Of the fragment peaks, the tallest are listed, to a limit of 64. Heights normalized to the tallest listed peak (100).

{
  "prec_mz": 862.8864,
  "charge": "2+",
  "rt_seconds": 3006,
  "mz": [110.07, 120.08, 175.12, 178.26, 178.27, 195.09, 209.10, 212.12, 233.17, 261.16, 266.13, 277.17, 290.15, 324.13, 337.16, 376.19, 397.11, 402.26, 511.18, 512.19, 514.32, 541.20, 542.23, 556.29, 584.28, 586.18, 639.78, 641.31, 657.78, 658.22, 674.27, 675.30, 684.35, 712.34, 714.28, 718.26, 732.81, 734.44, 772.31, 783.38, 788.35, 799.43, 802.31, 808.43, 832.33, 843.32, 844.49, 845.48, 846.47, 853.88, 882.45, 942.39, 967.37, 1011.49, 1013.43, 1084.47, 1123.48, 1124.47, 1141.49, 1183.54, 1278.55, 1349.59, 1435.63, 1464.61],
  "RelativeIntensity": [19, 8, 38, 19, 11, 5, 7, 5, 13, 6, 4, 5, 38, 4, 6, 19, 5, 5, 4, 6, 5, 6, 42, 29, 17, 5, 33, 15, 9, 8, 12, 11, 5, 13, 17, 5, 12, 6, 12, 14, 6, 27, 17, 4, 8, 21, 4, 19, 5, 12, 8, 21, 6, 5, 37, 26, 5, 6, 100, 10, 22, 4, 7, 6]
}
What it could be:
- FLDAHGAAVEGDHDDR (confident)
Precursor mass error: +1.9 ppm
Bonds covered: 12 of 15
Protein match: Transcriptional regulator protein, AsnC/GntR family (RHE_PA00021, Q2K2B1)
Position in protein: 276-291
Protein's organism: Rhizobium etli
Interpreted peaks: [(110.07, "imm. H"), (120.08, "imm. F"), (175.12, "y1"), (195.09, "HG internal"), (209.10, "AH internal"), (233.17, "a2"), (261.16, "b2"), (266.13, "AHG internal"), (290.15, "y2"), (324.13, "DAH internal"), (337.16, "AHGA internal"), (376.19, "b3"), (542.23, "y4"), (556.29, "a5"), (584.28, "b5"), (639.78, "y12(2+)"), (641.31, "b6"), (675.30, "y13(2+)"), (684.35, "a7"), (712.34, "b7"), (714.28, "y6"), (732.81, "y14(2+)"), (783.38, "b8"), (843.32, "y7"), (853.88, "precursor-H2O(2+)"), (882.45, "b9"), (942.39, "y8"), (1011.49, "b10"), (1013.43, "y9"), (1084.47, "y10"), (1123.48, "y11-H2O"), (1124.47, "y11-NH3"), (1141.49, "y11"), (1183.54, "b12"), (1278.55, "y12"), (1349.59, "y13"), (1435.63, "b14"), (1464.61, "y14")]

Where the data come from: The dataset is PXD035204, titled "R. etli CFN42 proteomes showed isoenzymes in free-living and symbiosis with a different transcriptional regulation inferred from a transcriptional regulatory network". The sample was prepared from Rhizobium etli CFN 42. The sample: strain: CFN42; material: free-living cells; setting: free-living culture; time: 6 h growth; medium: minimal medium with ammonium chloride and succinate. The proteins underwent trypsin digestion. Peptides were fragmented with HCD and the spectra were recorded on LTQ.